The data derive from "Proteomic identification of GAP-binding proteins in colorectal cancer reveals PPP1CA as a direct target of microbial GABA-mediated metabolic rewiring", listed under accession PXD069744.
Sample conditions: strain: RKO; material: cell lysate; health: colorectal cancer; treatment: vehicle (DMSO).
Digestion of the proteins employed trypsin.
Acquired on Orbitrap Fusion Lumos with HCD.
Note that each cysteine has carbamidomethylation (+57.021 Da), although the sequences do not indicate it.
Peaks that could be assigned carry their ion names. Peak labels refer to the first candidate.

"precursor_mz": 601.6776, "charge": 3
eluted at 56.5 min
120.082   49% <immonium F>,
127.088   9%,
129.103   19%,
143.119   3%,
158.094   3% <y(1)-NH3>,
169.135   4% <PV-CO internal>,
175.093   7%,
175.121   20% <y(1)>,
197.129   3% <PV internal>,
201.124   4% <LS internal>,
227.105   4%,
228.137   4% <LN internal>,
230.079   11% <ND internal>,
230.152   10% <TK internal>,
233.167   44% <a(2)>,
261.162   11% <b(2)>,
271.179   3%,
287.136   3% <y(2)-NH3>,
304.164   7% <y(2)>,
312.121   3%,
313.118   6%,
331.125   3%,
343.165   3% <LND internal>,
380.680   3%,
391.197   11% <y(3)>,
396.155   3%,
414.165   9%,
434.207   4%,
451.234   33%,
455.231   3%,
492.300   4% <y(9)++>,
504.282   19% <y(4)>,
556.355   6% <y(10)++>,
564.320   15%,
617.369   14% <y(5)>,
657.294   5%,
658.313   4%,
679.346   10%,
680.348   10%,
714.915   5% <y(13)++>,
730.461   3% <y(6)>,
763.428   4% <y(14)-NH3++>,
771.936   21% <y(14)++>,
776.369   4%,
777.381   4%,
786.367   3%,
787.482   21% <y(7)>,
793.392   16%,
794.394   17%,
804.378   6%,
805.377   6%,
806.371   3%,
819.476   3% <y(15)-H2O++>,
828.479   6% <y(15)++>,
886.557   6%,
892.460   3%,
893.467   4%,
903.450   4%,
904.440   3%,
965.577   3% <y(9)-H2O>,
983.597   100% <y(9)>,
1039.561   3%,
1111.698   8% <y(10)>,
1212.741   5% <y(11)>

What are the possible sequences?
FLNDTTKPVGLLLSER - secure, 99%

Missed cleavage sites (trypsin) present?
None.

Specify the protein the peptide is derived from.
BRCA2 and CDKN1A-interacting protein (BCCIP, Q9P287), residues 168 to 183.

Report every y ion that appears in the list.
y1, y2, y3, y4, y5, y6, y7, y9, y10, y11, y13, y14 and y15.

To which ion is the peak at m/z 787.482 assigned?
That's y(7) at m/z 787.482, in other words the last 7 residues (GLLLSER), charge 1+.